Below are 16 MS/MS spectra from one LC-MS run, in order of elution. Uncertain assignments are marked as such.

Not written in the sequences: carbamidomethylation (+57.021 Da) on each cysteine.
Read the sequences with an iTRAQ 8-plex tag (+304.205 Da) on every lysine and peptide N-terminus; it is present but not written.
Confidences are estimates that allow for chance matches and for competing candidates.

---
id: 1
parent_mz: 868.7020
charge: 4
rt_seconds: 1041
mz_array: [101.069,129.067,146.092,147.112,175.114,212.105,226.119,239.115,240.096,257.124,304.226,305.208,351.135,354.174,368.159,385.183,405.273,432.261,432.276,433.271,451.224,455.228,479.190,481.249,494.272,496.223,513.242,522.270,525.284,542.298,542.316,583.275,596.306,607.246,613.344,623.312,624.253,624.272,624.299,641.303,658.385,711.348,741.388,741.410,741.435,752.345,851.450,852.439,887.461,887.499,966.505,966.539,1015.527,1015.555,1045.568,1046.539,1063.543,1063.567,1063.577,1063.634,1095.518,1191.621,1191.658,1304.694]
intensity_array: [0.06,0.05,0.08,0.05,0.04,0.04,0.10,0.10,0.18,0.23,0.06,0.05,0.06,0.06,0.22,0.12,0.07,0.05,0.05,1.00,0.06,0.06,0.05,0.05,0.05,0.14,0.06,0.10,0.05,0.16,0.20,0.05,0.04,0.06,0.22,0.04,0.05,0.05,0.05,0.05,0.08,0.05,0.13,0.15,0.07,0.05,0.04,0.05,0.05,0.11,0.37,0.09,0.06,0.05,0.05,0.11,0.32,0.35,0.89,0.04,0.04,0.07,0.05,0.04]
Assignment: QPQTQQQQQQQQQQQLQPPQQAPAQAR
Conf.: 90%
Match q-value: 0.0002
Protein's organism: Felis catus
Ions assigned: 433.271 = b1, 966.505 = y9, 1063.567 = y10, 613.344 = y6, 542.298 = y5, 741.410 = y7, 385.183 = internal QQQ, 1046.539 = y10-NH3, 887.499 = b5, 522.270 = internal PPQQA, 658.385 = b3, 1191.621 = y11, 405.273 = a1, 513.242 = internal QQQQ, 455.228 = internal PQTQ, 852.439 = y8-NH3, 1015.555 = b6, 525.284 = y5-NH3, 1304.694 = y12, 596.306 = y11(2+)

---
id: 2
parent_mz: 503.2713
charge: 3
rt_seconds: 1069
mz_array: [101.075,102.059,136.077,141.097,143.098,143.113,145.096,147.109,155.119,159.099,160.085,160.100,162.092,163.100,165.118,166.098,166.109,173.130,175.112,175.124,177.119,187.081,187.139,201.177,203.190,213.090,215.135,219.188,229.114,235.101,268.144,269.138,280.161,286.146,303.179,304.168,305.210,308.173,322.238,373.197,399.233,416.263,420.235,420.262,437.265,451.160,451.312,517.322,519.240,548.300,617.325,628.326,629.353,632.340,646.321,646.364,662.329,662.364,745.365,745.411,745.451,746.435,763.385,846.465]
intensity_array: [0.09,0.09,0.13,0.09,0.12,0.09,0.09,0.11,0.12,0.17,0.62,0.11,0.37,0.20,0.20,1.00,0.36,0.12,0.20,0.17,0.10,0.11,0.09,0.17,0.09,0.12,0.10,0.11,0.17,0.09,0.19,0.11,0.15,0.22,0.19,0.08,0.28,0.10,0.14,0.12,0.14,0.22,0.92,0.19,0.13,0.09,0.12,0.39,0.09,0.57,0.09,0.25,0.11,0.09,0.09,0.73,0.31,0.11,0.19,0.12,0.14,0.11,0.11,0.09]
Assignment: DQNTVETLQR
Conf.: 99%
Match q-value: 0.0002
Protein's organism: Felis catus
Ions assigned: 420.235 = b1, 646.364 = y5, 548.300 = b2, 662.329 = b3, 305.210 = tag ion, 416.263 = y3, 286.146 = y2-NH3, 303.179 = y2, 745.365 = b4-H2O, 399.233 = y3-NH3, 745.411 = y6, 763.385 = b4, 846.465 = y7

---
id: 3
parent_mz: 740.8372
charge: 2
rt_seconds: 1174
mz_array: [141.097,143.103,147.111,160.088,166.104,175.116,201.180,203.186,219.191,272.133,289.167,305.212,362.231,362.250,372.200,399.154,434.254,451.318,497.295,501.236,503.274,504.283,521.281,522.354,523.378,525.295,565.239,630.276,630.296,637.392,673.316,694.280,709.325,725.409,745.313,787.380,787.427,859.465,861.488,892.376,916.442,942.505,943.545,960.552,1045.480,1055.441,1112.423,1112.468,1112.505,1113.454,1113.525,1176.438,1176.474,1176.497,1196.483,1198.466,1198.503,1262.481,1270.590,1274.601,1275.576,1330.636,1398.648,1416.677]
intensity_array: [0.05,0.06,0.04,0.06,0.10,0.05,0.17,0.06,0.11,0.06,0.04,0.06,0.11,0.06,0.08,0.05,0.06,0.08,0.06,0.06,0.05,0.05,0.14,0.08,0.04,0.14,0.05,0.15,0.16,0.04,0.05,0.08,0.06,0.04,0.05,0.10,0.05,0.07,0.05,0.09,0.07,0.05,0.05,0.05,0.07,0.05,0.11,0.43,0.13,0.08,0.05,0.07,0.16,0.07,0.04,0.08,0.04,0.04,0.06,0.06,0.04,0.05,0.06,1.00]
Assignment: GYFDEEM[Oxidation]NR
Conf.: 90%
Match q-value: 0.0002
Ions assigned: 525.295 = b2, 362.231 = b1, 787.380 = b4, 892.376 = y7-CH4SO, 372.200 = y3-CH4SO, 694.280 = y5, 1045.480 = b6, 916.442 = b5, 305.212 = tag ion, 501.236 = y4-CH4SO, 272.133 = y2-NH3, 497.295 = a2, 565.239 = y4, 1055.441 = y8-CH4SO, 745.313 = y6-CH4SO, 175.116 = y1, 289.167 = y2

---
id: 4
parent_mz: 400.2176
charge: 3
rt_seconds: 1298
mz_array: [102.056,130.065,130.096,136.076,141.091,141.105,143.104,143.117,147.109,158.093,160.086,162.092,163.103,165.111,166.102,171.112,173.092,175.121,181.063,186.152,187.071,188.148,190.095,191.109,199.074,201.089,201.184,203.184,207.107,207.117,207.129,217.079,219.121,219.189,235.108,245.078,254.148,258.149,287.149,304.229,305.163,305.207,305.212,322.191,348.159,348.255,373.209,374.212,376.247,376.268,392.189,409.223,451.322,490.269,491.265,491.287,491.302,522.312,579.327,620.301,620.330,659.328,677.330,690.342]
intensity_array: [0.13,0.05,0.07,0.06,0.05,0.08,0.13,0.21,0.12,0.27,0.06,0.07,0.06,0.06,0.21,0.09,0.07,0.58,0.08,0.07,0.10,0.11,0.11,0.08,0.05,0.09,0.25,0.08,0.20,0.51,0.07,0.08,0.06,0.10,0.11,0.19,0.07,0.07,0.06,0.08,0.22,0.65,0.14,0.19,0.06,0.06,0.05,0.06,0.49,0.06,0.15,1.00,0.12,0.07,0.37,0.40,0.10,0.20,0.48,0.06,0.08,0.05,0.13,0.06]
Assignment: ADEGISFR
Conf.: 99%
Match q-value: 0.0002
Protein's organism: Felis catus
Ions assigned: 409.223 = y3, 175.121 = y1, 376.247 = b1, 579.327 = y5, 491.287 = b2, 158.093 = y1-NH3, 305.163 = y2-NH3, 522.312 = y4, 322.191 = y2, 392.189 = y3-NH3, 677.330 = b4, 102.056 = imm. E, 620.330 = b3, 258.149 = internal GIS, 348.255 = a1, 659.328 = b4-H2O

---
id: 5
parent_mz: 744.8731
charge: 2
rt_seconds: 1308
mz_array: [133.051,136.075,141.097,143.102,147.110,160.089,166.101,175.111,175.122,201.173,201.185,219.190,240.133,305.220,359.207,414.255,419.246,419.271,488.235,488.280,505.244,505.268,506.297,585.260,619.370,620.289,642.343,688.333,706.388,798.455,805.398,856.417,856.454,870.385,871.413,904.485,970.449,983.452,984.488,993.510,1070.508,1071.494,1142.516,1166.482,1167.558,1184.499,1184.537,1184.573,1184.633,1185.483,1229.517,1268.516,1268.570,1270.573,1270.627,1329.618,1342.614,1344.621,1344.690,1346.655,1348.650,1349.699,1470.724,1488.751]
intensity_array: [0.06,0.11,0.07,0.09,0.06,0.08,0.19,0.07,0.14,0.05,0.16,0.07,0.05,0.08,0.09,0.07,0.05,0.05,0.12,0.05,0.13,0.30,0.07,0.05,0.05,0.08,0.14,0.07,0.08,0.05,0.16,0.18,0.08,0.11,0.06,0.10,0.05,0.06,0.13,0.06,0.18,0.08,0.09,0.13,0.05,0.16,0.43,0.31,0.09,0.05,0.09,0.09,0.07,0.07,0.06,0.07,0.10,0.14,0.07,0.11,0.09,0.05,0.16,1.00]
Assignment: NSLSYDCIGR
Conf.: 90%
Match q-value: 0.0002
Protein's organism: Felis catus
Ions assigned: 1488.751 = p, 505.268 = y4, 1070.508 = y9, 175.122 = y1, 984.488 = b6, 488.235 = y4-NH3, 870.385 = y7, 136.075 = imm. Y, 620.289 = y5, 506.297 = b2, 983.452 = y8, 619.370 = b3, 488.280 = b2-H2O

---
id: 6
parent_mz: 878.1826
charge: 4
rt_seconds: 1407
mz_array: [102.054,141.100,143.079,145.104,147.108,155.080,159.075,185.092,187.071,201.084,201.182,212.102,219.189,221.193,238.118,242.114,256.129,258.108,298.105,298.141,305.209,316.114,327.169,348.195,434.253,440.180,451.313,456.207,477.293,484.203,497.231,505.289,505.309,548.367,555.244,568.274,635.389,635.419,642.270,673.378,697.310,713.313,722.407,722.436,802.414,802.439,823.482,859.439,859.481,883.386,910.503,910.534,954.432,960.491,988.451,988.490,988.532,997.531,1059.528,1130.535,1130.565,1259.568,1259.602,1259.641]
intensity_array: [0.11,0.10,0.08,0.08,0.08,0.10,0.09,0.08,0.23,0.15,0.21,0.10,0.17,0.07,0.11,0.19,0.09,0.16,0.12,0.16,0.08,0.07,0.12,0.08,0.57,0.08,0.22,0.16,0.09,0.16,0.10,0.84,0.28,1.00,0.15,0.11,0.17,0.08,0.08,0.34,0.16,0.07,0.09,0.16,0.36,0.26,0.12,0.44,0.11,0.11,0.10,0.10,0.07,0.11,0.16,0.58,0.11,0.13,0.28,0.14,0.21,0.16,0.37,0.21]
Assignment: EAPAEGEAAEPGSPSAAEGEAASAASSTSSPK
Conf.: 90%
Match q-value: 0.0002
Protein's organism: Felis catus
Ions assigned: 548.367 = y2, 505.289 = b2, 988.490 = b7, 434.253 = b1, 859.439 = b6, 1259.602 = b10, 802.414 = b5, 673.378 = b4, 1059.528 = b8, 187.071 = internal EG, 451.313 = y1, 1130.565 = b9, 242.114 = internal PGS, 635.389 = y3, 456.207 = internal PSAAE, 258.108 = internal AEG, 484.203 = internal PAEGE, 722.436 = y4, 201.084 = internal AE, 997.531 = y7, 823.482 = y5, 960.491 = a7, 102.054 = imm. E, 238.118 = internal PSA-H2O, 497.231 = internal PGSPSA, 910.503 = y6, 155.080 = internal PG, 256.129 = internal PSA, 159.075 = internal SA, 477.293 = a2, 185.092 = internal SP, 143.079 = internal AA, 305.209 = tag ion, 316.114 = internal EGE

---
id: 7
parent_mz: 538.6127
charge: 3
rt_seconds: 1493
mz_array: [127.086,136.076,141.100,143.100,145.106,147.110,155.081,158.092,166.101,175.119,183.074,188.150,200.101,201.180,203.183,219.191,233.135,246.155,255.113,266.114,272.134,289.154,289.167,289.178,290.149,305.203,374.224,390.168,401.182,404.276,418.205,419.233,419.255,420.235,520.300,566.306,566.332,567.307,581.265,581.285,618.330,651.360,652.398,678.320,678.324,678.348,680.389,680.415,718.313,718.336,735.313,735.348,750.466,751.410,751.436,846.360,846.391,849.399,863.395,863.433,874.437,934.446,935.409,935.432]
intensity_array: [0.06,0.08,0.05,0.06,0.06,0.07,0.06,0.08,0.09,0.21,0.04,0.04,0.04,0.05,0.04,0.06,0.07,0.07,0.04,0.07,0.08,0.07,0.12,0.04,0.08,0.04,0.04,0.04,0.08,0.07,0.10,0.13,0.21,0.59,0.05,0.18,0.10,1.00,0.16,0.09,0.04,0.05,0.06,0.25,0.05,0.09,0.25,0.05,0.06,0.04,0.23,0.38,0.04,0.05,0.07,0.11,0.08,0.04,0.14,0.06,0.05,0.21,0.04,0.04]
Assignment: SQYEALVETNR
Conf.: 45%
Alternative assignments: GGFDRGGMSRGGR, 10%
Ions assigned (first sequence): 175.119 = y1, 289.167 = y2, 136.076 = imm. Y, 272.134 = y2-NH3, 158.092 = y1-NH3, 520.300 = b2, 618.330 = y5

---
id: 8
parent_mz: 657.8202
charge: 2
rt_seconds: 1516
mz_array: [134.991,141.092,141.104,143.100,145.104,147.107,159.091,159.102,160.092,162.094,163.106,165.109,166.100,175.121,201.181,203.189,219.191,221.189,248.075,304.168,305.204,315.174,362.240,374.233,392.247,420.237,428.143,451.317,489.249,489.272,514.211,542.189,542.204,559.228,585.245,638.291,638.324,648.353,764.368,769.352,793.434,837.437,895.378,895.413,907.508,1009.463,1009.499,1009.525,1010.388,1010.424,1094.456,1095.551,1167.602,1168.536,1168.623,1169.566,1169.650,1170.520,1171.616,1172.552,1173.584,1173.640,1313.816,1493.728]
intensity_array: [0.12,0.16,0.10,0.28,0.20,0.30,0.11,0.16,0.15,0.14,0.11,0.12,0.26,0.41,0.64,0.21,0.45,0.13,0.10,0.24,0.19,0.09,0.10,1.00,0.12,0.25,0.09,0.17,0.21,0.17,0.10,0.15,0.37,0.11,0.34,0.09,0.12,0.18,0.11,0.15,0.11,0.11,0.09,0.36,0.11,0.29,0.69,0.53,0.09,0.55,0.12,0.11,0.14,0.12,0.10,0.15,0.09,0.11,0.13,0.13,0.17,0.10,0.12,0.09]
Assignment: DMSMLEER
Conf.: 90%
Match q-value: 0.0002
Protein's organism: Felis catus
Ions assigned: 175.121 = y1, 895.413 = y7, 420.237 = b1, 304.168 = y2, 769.352 = b4, 392.247 = a1, 638.324 = b3, 764.368 = y6

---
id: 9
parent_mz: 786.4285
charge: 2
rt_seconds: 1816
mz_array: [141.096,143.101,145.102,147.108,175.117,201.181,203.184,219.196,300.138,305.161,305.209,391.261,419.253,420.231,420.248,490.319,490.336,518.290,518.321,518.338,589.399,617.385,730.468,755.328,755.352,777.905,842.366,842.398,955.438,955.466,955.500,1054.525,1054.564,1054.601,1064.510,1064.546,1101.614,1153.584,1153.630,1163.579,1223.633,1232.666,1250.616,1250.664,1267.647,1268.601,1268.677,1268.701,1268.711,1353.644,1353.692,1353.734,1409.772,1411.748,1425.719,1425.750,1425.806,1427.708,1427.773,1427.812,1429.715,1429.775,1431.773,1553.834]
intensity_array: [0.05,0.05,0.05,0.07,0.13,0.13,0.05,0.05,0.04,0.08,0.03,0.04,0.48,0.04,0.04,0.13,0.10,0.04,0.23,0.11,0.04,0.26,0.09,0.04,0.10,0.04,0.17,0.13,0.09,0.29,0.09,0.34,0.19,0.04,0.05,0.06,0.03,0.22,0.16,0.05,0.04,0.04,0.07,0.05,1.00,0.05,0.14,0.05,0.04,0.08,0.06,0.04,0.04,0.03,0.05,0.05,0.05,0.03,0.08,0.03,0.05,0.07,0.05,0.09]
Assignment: NVVLSGGSTMFR
Conf.: 99%
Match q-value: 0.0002
Protein's organism: Felis catus
Ions assigned: 419.253 = b1, 1054.525 = y10, 955.466 = y9, 617.385 = b3, 518.321 = b2, 1153.584 = y11, 175.117 = y1, 842.398 = y8, 755.352 = y7, 490.336 = a2, 730.468 = b4, 305.161 = y2-NH3, 1250.664 = b10, 391.261 = a1, 777.905 = p-NH3(2+), 1232.666 = b10-H2O, 589.399 = a3, 1101.614 = b9-H2O, 305.209 = tag ion

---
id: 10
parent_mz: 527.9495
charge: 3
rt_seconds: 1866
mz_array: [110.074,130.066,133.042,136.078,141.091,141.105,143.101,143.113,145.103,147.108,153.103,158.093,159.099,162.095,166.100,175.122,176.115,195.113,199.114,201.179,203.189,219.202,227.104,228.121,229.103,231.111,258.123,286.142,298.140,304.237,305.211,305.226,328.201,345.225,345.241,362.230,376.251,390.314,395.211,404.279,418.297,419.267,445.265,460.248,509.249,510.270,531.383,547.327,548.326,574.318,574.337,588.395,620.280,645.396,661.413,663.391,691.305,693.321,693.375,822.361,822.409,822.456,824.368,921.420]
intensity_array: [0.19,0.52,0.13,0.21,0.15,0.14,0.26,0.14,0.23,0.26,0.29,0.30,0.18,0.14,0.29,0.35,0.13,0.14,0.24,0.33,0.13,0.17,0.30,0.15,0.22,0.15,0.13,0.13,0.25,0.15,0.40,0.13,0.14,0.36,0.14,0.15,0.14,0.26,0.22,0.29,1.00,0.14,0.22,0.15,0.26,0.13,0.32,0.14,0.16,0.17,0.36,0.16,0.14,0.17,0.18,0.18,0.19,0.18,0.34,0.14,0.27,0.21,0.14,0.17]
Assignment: WTAPEALNYGR
Conf.: 98%
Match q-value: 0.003
Protein's organism: Felis catus
Ions assigned: 574.337 = b2-H2O, 175.122 = y1, 693.375 = y6, 158.093 = y1-NH3, 822.409 = y7, 509.249 = y4, 395.211 = y3, 136.078 = imm. Y, 663.391 = b3, 460.248 = y8(2+)

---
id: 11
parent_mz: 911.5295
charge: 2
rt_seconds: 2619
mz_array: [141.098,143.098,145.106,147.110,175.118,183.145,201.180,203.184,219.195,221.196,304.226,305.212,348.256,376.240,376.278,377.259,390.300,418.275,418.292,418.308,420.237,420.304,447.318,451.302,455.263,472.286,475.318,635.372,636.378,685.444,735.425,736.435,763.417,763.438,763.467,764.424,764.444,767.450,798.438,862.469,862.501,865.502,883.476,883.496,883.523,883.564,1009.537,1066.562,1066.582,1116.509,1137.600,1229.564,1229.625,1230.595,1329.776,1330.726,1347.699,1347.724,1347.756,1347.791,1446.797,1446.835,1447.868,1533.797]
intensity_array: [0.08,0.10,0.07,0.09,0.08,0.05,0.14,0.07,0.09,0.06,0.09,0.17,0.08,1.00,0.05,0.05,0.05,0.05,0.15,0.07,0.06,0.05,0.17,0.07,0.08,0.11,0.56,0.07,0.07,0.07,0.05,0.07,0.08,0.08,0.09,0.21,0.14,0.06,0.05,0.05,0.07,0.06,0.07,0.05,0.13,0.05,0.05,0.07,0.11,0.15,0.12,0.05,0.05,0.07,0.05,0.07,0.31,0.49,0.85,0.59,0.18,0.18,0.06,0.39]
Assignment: AVPLAGFGYGLPISR
Conf.: 99%
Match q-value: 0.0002
Protein's organism: Felis catus
Ions assigned: 1347.756 = y13, 475.318 = b2, 1446.797 = y14, 447.318 = a2, 305.212 = tag ion, 1137.600 = y11, 472.286 = y4, 175.118 = y1, 348.256 = a1, 455.263 = y4-NH3, 1066.562 = y10, 685.444 = b4, 1330.726 = y13-NH3, 862.469 = y8, 1009.537 = y9

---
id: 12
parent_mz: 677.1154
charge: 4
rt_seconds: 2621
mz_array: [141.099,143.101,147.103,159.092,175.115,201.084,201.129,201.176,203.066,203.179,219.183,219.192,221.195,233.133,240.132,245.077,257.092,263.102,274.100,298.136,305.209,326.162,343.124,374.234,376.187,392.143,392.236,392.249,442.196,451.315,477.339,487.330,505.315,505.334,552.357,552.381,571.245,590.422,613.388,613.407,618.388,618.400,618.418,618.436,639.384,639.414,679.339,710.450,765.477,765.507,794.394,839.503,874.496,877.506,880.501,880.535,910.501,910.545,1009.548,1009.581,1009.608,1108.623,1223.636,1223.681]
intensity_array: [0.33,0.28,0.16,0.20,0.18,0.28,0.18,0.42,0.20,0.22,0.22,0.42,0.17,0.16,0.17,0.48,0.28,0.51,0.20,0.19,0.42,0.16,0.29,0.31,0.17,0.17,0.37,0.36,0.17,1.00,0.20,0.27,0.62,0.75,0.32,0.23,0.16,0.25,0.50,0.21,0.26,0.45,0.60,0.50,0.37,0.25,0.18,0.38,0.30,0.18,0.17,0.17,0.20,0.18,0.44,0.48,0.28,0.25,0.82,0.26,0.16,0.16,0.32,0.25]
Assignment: SLIFDEVDLSDASVAEASTK
Conf.: 99%
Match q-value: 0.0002
Protein's organism: Felis catus
Ions assigned: 451.315 = y1, 1009.548 = b6, 505.334 = b2, 618.418 = b3, 880.501 = b5, 305.209 = tag ion, 392.249 = b1, 1223.636 = b8, 552.357 = y2, 765.477 = b4, 910.501 = y6, 1009.581 = y7, 590.422 = a3, 274.100 = internal SDA, 477.339 = a2, 392.143 = internal FDE, 376.187 = internal IFD, 1108.623 = b7

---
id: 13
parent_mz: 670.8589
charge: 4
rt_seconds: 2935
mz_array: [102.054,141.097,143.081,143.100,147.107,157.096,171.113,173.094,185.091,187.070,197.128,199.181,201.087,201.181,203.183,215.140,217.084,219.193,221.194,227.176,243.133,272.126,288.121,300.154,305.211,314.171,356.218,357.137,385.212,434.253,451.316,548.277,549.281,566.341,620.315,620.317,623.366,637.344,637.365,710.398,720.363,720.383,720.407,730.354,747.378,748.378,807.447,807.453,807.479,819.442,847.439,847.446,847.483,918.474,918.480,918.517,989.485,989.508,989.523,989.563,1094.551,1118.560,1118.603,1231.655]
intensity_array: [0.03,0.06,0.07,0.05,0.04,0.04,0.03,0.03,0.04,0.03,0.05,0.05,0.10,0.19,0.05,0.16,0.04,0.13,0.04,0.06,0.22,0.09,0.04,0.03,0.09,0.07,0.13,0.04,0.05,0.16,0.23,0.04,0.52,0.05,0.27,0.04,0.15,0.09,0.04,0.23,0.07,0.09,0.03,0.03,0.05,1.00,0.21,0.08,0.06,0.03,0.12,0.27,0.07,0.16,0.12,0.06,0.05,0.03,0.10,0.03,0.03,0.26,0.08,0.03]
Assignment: EDAQVAAEILEIADTPSGDK
Conf.: 99%
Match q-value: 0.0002
Protein's organism: Felis catus
Ions assigned: 748.378 = b4, 549.281 = b2, 847.446 = b5, 1118.560 = b8, 451.316 = y1, 710.398 = y4, 243.133 = internal EI, 434.253 = b1, 215.140 = internal EI-CO, 623.366 = y3, 356.218 = internal EIL, 918.480 = b6, 201.087 = internal AE, 989.523 = b7, 305.211 = tag ion, 720.383 = a4, 807.453 = y5, 143.081 = internal AA, 314.171 = internal AEI, 227.176 = internal IL, 566.341 = y2, 199.181 = internal IL-CO, 157.096 = internal PS-CO, 185.091 = internal PS, 288.121 = internal ADT, 357.137 = internal PSGD, 620.317 = b3, 300.154 = internal IAD, 171.113 = internal VA, 187.070 = internal DA, 1094.551 = y8, 1231.655 = b9, 102.054 = imm. E

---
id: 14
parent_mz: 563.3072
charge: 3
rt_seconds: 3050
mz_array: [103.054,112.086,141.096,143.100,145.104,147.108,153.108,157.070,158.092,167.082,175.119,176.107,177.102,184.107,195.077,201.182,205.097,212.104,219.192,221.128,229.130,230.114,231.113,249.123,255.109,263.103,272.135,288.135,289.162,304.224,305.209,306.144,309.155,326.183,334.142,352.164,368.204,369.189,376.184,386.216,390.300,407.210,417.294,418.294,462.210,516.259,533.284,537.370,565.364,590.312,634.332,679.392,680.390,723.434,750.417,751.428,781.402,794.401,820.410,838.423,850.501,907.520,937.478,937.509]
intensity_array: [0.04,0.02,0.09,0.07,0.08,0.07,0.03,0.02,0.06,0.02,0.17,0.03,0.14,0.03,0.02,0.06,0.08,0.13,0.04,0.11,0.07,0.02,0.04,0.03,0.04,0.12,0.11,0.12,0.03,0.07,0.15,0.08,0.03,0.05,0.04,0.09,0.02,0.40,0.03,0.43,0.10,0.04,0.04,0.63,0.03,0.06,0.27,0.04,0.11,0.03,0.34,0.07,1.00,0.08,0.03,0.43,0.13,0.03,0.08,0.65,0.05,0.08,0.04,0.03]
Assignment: IFDAVGFTFPNR
Conf.: 99%
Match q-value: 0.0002
Protein's organism: Felis catus
Ions assigned: 680.390 = b3, 838.423 = y7, 418.294 = b1, 386.216 = y3, 751.428 = b4, 369.189 = y3-NH3, 634.332 = y5, 533.284 = y4, 175.119 = y1, 177.102 = internal GF-CO, 781.402 = y6, 212.104 = internal PN, 263.103 = internal FD, 288.135 = internal GFT-H2O, 221.128 = internal FT-CO, 565.364 = b2, 272.135 = y2-NH3, 390.300 = a1, 907.520 = b6, 306.144 = internal GFT, 205.097 = internal GF, 820.410 = y7-H2O, 723.434 = a4, 158.092 = y1-NH3, 516.259 = y4-NH3, 850.501 = b5, 937.478 = y8, 334.142 = internal FDA, 537.370 = a2, 231.113 = internal FT-H2O, 249.123 = internal FT, 289.162 = y2, 309.155 = y5-NH3(2+), 184.107 = internal PN-CO, 112.086 = imm. R-NH3, 368.204 = y3-H2O

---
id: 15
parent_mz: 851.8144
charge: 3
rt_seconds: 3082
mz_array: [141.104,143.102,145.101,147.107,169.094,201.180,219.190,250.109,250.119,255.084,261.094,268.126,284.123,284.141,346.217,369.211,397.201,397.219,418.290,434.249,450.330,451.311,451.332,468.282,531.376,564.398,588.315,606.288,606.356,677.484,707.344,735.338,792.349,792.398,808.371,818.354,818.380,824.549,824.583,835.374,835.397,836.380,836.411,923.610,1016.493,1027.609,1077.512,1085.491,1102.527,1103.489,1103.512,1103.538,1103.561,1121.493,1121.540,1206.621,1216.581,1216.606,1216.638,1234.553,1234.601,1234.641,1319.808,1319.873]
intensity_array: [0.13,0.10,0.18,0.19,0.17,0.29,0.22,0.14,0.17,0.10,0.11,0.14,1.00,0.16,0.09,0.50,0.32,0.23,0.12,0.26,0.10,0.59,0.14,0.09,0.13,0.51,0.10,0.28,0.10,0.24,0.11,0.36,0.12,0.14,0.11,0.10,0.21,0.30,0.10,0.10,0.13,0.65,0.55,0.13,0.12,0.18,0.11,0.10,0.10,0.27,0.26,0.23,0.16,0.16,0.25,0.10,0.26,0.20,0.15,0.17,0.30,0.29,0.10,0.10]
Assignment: EGDETPTSIPADIVFIIK
Conf.: 99%
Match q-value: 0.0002
Protein's organism: Felis catus
Ions assigned: 284.123 = internal PAD, 836.380 = b5, 451.311 = y1, 564.398 = y2, 369.211 = internal SIPA, 735.338 = b4, 397.201 = internal IPAD, 1234.601 = b9, 824.549 = y4, 606.288 = b3, 434.249 = b1, 1103.512 = b8-H2O, 1121.540 = b8, 677.484 = y3, 818.380 = b5-H2O, 1216.606 = b9-H2O, 923.610 = y5, 1016.493 = b7-H2O, 707.344 = a4, 1319.808 = y9

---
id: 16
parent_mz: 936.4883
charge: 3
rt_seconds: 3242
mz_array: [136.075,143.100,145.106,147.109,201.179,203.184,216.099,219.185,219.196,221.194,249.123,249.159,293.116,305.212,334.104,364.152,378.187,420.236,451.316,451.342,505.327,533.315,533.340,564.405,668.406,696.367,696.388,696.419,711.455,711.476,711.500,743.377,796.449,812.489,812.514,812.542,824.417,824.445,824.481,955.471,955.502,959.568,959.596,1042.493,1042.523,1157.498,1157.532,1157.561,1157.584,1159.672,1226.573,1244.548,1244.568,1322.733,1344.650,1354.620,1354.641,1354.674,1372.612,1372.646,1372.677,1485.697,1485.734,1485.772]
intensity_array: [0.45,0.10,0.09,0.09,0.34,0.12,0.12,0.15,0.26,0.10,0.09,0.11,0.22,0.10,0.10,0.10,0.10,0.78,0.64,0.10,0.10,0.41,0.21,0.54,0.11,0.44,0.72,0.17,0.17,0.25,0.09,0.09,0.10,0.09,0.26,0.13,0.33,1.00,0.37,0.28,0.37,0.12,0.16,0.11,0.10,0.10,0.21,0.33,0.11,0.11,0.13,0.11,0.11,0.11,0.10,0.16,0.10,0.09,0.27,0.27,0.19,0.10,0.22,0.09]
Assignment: DLYQMSDSQLYEAFTFLK
Conf.: 99%
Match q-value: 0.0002
Protein's organism: Felis catus
Ions assigned: 824.445 = b4, 420.236 = b1, 696.388 = b3, 451.316 = y1, 564.405 = y2, 136.075 = imm. Y, 533.315 = b2, 955.471 = b5, 1372.646 = b9, 812.514 = y4, 711.476 = y3, 293.116 = internal YE, 1485.734 = b10, 1157.532 = b7, 1354.620 = b9-H2O, 959.596 = y5, 1226.573 = b8-H2O, 216.099 = internal SQ, 1244.568 = b8, 1159.672 = y7, 1322.733 = y8, 1042.523 = b6, 364.152 = internal YEA, 1344.650 = a9, 796.449 = a4, 305.212 = tag ion, 505.327 = a2, 249.123 = internal FT

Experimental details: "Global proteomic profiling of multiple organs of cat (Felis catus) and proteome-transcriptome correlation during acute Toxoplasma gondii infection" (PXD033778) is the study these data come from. The sample comes from Felis catus. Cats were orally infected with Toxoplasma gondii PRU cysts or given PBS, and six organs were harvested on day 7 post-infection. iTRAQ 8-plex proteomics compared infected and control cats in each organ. Digestion enzyme: trypsin. Note that the instrument was TripleTOF 5600.